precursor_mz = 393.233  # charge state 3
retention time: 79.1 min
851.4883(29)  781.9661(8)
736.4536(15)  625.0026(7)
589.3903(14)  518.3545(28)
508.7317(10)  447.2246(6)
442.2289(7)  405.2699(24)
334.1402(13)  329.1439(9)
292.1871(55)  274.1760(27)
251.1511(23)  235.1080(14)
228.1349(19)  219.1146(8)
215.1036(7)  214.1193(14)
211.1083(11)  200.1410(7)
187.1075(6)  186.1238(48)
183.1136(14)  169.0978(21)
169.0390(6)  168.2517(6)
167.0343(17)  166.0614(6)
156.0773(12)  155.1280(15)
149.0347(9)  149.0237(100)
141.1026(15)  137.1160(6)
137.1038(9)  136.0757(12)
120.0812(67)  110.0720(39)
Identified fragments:
- y1+ +K[+8.0142], 155.1280
- y2+ +H, 292.1871
- y3+ +I, 405.2699
- y4+ +L, 518.3545
- y5+ +A, 589.3903
- y6+ +F, 736.4536
- y7+ +D, 851.4883
- b2+ +LN, 228.1349
- b4+ +VD, 442.2289
- y1-H2O+, 137.1160
- y2-H2O+, 274.1760
- b2-NH3+, 211.1083
- a2+, 200.1410
- int. NV-CO, 186.1238
- int. VD-CO, 187.1075
- int. NV, 214.1193
- int. VD, 215.1036
- int. FA, 219.1146
- int. IH, 251.1511
- int. NVD, 329.1439
- int. DFA, 334.1402
- int. DFAL, 447.2246
- imm(H), 110.0720
- imm(F), 120.0812
Assignment: LNVDFALIHK[+8.0142] (near certain, 99%)
Elemental formula: C49[13C]6H88N12[15N]2O14
Theoretical neutral mass: 1176.6746 Da
Explained intensity: 65%
Backbone bonds with an ion: 8 of 9
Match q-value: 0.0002
Precursor neutral mass: 1176.677 Da
Order not shown by the fragments: L1-N2

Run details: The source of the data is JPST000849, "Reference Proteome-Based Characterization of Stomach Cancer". In terms of species, the sample is from Homo sapiens. Sample conditions: strain: SNU-1; material: cells; health: stomach cancer; fraction: fraction 7. The proteins underwent trypsin digestion. Which instrument and fragmentation? Q Exactive and HCD.